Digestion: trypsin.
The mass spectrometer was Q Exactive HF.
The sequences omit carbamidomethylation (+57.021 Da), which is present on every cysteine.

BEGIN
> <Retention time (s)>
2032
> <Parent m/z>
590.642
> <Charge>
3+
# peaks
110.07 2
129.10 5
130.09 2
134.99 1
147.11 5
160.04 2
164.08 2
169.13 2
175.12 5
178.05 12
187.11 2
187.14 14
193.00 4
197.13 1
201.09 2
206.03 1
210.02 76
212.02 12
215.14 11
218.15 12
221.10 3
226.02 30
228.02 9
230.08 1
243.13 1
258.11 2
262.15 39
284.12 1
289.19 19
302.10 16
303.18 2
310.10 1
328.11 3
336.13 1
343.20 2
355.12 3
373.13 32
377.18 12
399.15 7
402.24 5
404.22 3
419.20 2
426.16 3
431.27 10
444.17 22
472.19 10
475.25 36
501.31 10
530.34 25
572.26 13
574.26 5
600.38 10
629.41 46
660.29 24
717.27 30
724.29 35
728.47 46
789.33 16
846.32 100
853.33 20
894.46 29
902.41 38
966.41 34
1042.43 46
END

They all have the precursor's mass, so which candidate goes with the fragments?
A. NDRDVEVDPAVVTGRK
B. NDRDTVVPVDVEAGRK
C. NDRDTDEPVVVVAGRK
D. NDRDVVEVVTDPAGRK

C
Counting the matched b and y ions gives 2 for A, 3 for B, 10 for C and 3 for D.

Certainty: confident, 99%
Assignments: y(1)-H2O (129.10) | y(1)-NH3 (130.09) | y(1) (147.11) | b(2) (230.08) | y(3)-NH3 (343.20) | y(4) (431.27) | b(8)^2+ (472.19) | y(5) (530.34) | y(6) (629.41) | b(6) (717.27) | y(7) (728.47) | b(7) (846.32) | b(9) (1042.43)